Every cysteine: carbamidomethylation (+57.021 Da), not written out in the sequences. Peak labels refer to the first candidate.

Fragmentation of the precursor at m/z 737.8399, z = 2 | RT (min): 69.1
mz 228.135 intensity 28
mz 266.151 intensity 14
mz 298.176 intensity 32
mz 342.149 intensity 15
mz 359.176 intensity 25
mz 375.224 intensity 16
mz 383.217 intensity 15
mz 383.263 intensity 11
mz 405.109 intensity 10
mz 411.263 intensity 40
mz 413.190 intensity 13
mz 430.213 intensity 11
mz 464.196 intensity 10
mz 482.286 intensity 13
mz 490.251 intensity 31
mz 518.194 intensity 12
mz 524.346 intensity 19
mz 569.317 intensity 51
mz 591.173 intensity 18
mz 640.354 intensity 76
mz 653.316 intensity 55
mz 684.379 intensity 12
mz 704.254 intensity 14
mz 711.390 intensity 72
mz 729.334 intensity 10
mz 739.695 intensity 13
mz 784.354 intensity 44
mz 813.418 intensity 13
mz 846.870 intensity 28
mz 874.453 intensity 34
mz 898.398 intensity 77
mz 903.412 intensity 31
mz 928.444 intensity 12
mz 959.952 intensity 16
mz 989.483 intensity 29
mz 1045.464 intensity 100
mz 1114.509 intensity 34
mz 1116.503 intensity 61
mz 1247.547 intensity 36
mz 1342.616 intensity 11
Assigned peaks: y3 +IDK 375.224; y4 +D 490.251; y5 +Y 653.316; y6 +M 784.354; y7 +N 898.398; y8 +F 1045.464; y9 +A 1116.503; y10 +M 1247.547; b2 +LN 228.135; b3 +M 359.176; b4 +A 430.213; b3-NH3 342.149; b4-NH3 413.190; prec-NH3^2 729.334; int NMAF 464.196
Peptide call: LNMAFNMYDIDK
Reliability: 0.99
Competing matches: none
Modifications: none; Molecular formula: C65H99N15O20S2; Calculated monoisotopic mass: 1473.6632 Da; Error: +1.4 ppm; Explained intensity: 46%; Bonds covered: 8 of 11; Neutral mass: 1473.665 Da

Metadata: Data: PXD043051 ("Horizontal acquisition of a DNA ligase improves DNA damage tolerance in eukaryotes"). Sample from Adineta vaga. Digestion enzyme: trypsin. Analysis was carried out on timsTOF Pro.